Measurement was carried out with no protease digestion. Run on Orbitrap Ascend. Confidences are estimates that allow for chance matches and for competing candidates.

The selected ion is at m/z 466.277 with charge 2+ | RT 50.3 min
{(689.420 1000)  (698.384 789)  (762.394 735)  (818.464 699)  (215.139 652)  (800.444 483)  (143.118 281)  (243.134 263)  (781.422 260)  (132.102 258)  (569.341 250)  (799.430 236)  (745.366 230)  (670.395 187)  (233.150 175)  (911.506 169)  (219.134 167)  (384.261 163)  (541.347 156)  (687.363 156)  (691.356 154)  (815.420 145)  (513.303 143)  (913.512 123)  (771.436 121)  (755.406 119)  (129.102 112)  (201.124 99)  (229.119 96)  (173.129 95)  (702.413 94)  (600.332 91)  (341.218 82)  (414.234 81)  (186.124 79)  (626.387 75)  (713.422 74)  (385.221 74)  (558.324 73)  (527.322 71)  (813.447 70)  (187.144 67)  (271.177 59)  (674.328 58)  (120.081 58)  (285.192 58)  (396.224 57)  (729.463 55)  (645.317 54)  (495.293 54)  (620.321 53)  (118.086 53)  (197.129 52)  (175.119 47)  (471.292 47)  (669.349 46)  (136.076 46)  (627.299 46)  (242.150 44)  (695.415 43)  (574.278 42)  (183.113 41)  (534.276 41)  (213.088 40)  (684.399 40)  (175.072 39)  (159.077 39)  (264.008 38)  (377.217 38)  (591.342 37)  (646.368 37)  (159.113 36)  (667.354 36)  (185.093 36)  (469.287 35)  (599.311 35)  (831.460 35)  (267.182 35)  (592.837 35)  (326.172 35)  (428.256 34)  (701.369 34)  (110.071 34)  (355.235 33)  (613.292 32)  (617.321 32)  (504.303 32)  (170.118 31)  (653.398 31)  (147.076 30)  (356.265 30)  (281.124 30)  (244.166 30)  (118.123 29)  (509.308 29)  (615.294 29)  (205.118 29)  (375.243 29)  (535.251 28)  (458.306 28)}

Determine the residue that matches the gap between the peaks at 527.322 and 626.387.
They sit 99.065 apart, and that matches valine (V) (residue mass 99.068).

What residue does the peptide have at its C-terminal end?
L/I = leucine or isoleucine.

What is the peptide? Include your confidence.
IEGKVVSSL
Estimated probability: 99%

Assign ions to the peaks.
132.10: y1
201.12: y2-H2O
215.14: a2
219.13: y2
243.13: b2
285.19: internal GKV
384.26: internal GKVV
414.23: internal EGKV
504.30: y5
509.31: b5-H2O
527.32: b5
626.39: b6
689.42: y7
695.42: b7-H2O
713.42: b7
800.44: b8
818.46: y8